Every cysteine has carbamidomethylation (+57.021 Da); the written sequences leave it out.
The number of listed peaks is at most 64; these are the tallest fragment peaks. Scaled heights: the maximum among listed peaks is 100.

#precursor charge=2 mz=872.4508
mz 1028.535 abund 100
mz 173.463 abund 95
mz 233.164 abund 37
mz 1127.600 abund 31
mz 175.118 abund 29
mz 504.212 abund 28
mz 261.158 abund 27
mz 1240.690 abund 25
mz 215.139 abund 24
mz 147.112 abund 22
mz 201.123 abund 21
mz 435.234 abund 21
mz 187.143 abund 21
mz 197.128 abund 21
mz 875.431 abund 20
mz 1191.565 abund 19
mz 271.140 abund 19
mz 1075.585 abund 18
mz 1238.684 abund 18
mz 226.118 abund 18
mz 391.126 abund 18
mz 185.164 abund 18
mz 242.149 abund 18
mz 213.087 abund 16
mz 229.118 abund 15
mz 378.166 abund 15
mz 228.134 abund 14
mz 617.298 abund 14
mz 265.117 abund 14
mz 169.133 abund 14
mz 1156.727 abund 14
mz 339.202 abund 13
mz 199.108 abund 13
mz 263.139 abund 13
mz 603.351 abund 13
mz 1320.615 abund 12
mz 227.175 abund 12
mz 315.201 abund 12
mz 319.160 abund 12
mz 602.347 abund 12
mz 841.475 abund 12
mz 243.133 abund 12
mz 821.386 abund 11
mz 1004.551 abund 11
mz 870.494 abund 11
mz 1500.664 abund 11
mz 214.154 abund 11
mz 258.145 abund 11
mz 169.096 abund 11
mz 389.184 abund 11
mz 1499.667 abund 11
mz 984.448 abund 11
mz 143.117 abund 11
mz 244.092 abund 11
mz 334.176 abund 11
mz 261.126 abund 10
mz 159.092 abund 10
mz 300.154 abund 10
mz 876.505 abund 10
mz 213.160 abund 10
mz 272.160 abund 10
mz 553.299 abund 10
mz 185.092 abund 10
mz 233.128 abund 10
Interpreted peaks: y1 (175.118), y5 (603.351), y9 (1028.535), y10 (1127.600), y11 (1240.690), b4 (391.126), b5 (504.212), b6 (617.298), b6-CH4SO (553.299), internal-AGL (242.149), internal-M(ox)AGL (389.184)
Call: DM(ox)AGLLVPQEADTLVR (good, 90%)
Mods: oxidation on M2
Molecular formula: C74H126N20O26S
Calculated mass: 1742.8873 Da
Error: -0.1 ppm
Bonds covered: 6 of 15
Neutral mass: 1742.887 Da
Order taken from the database: D1-G4, P8-A11, D12-V15

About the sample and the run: Mouse cecal microbial communities were incubated anaerobically in diluted medium with inulin, either unlabeled or uniformly 13C-labeled, to trace substrate assimilation into proteins by proteomic stable isotope probing. Samples were taken over a 24-hour time course (0–24 h) with biological replicates and analysed by label-free metaproteomics. The digest was prepared with trypsin. Instrument = Orbitrap Fusion; fragmentation = HCD.